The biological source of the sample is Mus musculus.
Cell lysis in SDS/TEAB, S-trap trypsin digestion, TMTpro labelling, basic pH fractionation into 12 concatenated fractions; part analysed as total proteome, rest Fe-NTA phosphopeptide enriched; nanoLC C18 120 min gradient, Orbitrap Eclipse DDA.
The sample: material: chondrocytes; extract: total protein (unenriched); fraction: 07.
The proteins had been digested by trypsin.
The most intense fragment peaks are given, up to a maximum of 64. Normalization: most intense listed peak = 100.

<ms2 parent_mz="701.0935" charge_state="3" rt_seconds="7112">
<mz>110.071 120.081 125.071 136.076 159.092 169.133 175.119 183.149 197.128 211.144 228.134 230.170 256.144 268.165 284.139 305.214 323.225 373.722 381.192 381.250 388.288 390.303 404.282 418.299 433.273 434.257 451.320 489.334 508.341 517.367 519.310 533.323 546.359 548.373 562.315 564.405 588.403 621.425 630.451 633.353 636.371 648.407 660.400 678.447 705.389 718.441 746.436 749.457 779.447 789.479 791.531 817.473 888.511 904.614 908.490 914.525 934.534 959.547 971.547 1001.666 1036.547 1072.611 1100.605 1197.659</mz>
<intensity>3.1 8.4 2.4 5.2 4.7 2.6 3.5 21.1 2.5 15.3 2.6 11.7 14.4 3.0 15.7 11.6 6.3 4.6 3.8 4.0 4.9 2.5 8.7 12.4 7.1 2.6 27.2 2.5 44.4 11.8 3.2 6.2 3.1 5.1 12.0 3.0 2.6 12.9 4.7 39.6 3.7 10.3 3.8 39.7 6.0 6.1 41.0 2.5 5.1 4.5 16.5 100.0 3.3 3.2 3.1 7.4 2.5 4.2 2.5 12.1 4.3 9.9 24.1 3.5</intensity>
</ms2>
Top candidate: [TMTpro]-QEALAPWPIIGLGK[TMTpro]
Assignment confidence: confident
Modifications: a TMTpro tag on the N-terminus and a TMTpro tag on K14
Molecular formula: C87[13C]14H163N19[15N]4O24
Bonds covered: 13 of 13
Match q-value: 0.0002
Source protein: Transmembrane protein 245 (Tmem245, B1AZA5)
Species: Mus musculus
Neutral mass: 2100.259 Da
Fragment matches: {"817.47": "b5", "508.34": "y2", "746.44": "b4", "678.45": "y4", "633.35": "b3", "451.32": "y1", "1100.61": "b7", "183.15": "internal-PI-CO", "791.53": "y5", "284.14": "internal-PW", "211.14": "internal-PI", "256.14": "internal-PW-CO", "621.43": "y3", "1001.67": "y7", "562.32": "b2", "305.21": "cleaved tag", "1072.61": "a7", "914.53": "b6", "433.27": "b1", "718.44": "a4", "159.09": "imm. W", "789.48": "a5", "381.25": "internal-PIIG", "381.19": "internal-PWP", "1197.66": "b8", "904.61": "y6", "228.13": "internal-GLG"}
Likely co-fragmented peptide: [TMTpro]-LVMMEQIAQSLK[TMTpro]DEQK[TMTpro] [z=4] - b2 517.37, b3 648.41, b4 779.45, b5 908.49, b6 1036.55